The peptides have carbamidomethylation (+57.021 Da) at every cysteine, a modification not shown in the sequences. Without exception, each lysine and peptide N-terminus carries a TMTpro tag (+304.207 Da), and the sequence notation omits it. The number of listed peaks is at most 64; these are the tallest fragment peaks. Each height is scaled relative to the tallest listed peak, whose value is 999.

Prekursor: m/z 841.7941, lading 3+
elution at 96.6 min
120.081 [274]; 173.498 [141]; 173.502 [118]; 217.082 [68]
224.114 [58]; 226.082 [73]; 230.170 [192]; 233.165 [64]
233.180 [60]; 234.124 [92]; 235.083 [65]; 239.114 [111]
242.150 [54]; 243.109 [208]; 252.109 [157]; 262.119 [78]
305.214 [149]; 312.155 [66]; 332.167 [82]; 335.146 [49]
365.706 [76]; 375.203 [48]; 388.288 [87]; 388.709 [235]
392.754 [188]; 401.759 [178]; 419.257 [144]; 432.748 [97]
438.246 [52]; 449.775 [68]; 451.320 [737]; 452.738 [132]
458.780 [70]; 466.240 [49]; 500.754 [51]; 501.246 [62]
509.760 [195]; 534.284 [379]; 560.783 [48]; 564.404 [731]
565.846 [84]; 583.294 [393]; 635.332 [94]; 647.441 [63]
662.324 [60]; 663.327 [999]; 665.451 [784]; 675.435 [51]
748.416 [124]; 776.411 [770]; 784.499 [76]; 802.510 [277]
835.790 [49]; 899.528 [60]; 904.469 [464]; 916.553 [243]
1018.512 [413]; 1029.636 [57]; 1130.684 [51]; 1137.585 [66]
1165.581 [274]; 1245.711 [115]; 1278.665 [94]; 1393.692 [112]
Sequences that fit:
1. NDEIQNFIDTLNHTLK | confident, 99%
Mods: only the fixed ones | Explained intensity: 79% | Bonds covered: 15 of 15 | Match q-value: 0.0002 | Order taken from the database: none
Ion assignments:
120.081 [274] "Imm-F"; 173.498 [141] "n/a"; 173.502 [118] "n/a"; 217.082 [68] "int DT"
224.114 [58] "int NH-CO"; 226.082 [73] "n/a"; 230.170 [192] "n/a"; 233.165 [64] "n/a"
233.180 [60] "n/a"; 234.124 [92] "int NF-CO"; 235.083 [65] "n/a"; 239.114 [111] "int HT"
242.150 [54] "int IQ"; 243.109 [208] "int QN"; 252.109 [157] "int NH"; 262.119 [78] "int NF"
305.214 [149] "tag ion"; 312.155 [66] "n/a"; 332.167 [82] "n/a"; 335.146 [49] "n/a"
365.706 [76] "n/a"; 375.203 [48] "int NFI"; 388.288 [87] "n/a"; 388.709 [235] "n/a"
392.754 [188] "y4-H2O++"; 401.759 [178] "y4++"; 419.257 [144] "b1"; 432.748 [97] "n/a"
438.246 [52] "n/a"; 449.775 [68] "y5-H2O++"; 451.320 [737] "y1"; 452.738 [132] "n/a"
458.780 [70] "y5++"; 466.240 [49] "int TLNH"; 500.754 [51] "n/a"; 501.246 [62] "n/a"
509.760 [195] "n/a"; 534.284 [379] "b2"; 560.783 [48] "n/a"; 564.404 [731] "y2"
565.846 [84] "y7++"; 583.294 [393] "n/a"; 635.332 [94] "a3"; 647.441 [63] "y3-H2O"
662.324 [60] "n/a"; 663.327 [999] "b3"; 665.451 [784] "y3"; 675.435 [51] "n/a"
748.416 [124] "a4"; 776.411 [770] "b4"; 784.499 [76] "y4-H2O"; 802.510 [277] "y4"
835.790 [49] "precursor-H2O+++"; 899.528 [60] "y5-NH3"; 904.469 [464] "b5"; 916.553 [243] "y5"
1018.512 [413] "b6"; 1029.636 [57] "y6"; 1130.684 [51] "y7"; 1137.585 [66] "a7"
1165.581 [274] "b7"; 1245.711 [115] "y8"; 1278.665 [94] "b8"; 1393.692 [112] "b9"

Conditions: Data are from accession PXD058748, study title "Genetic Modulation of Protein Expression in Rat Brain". The sample was prepared from Rattus norvegicus. Conditions of this sample: material: whole brain. Digest: trypsin. Acquisition: HCD on Orbitrap Fusion.